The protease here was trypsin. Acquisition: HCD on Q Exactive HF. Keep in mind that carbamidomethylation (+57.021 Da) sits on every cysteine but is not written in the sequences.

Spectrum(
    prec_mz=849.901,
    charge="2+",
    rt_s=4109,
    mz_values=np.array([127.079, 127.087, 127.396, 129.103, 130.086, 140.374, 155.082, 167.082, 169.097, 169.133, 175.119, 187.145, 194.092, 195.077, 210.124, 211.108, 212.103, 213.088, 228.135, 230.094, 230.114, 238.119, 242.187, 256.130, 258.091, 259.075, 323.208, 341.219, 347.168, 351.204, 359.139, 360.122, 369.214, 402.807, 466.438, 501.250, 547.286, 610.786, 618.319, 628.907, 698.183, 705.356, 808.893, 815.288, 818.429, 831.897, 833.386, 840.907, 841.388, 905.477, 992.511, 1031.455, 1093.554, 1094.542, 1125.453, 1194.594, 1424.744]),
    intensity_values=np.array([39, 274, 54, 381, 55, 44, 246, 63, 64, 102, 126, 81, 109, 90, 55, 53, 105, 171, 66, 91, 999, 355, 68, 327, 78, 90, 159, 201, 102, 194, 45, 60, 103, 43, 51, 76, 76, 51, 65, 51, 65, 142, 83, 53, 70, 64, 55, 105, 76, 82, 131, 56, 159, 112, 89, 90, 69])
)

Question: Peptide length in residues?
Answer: 16 residues long.

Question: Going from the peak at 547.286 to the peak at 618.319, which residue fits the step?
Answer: The step is 71.033; alanine (A) has residue mass 71.037 and matches it.

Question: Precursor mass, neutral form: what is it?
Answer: 1697.787 Da, from (m/z − 1.00728) × 2.

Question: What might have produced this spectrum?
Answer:
#1 QM(ox)TQTTSSLSASLGDR [0.99]

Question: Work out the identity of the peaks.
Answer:
175.119 → y1
212.103 → b2-64
258.091 → b2-18
259.075 → b2-17
347.168 → y3
359.139 → b3-18
360.122 → b3-17
547.286 → y5
618.319 → y6
705.356 → y7
818.429 → y8
840.907 → prec-18(2+)
841.388 → prec-17(2+)
905.477 → y9
992.511 → y10
1093.554 → y11
1194.594 → y12